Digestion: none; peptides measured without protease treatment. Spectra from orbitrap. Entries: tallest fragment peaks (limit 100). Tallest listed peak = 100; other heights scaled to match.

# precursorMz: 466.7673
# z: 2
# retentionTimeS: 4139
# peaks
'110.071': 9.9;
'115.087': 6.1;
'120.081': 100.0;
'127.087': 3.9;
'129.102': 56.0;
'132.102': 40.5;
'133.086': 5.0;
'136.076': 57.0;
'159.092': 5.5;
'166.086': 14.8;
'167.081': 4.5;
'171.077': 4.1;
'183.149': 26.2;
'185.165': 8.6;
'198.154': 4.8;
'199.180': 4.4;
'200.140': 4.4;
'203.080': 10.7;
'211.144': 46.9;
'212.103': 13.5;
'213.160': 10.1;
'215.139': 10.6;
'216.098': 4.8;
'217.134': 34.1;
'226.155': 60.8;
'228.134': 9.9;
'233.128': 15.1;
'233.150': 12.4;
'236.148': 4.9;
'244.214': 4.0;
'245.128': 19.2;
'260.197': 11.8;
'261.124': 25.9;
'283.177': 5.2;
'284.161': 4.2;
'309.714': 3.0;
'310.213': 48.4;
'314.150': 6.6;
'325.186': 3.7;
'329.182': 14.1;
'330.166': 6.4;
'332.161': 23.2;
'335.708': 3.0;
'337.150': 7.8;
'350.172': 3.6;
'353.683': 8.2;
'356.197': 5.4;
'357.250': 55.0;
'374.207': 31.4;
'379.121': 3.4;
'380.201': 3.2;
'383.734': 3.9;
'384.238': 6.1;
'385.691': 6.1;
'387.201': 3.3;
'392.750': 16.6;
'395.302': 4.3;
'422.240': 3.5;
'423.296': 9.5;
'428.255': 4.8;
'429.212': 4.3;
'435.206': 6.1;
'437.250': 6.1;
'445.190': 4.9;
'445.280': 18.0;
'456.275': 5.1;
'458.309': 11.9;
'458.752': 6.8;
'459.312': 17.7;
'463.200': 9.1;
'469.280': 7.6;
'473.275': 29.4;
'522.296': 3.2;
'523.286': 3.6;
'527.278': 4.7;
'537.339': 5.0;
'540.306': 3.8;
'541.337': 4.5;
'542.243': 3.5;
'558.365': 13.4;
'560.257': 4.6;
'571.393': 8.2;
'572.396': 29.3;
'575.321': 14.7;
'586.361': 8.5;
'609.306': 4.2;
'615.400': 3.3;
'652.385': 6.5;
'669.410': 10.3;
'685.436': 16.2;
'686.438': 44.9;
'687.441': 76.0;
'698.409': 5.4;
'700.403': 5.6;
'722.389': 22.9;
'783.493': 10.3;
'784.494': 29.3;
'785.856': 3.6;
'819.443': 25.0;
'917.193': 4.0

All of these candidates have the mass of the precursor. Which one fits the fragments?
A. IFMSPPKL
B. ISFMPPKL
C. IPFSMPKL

C = IPFSMPKL.

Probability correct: 98%
Peak annotations: immonium F at 120.081 | y1 at 132.102 | a2 at 183.149 | b2 at 211.144 | y2 at 260.197 | int PFS-H2O at 314.150 | int PFS at 332.161 | y3 at 357.250 | int PFSM at 463.200 | int PFSMP at 560.257 | y5 at 575.321 | y6 at 722.389 | y7 at 819.443